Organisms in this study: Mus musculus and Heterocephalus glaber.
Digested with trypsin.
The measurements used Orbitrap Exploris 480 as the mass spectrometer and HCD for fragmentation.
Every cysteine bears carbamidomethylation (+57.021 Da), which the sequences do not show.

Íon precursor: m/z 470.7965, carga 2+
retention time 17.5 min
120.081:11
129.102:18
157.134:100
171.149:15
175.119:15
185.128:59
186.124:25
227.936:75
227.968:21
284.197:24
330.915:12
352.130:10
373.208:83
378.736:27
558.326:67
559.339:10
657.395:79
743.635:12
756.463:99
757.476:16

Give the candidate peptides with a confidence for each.
#1 AIVVGKPEK	99%

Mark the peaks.
a2 157.134; y7 756.463; y3 373.208; y6 657.395; y5 558.326; b2 185.128; y7++ 378.736; int. GK 186.124; b3 284.197; y1-H2O 129.102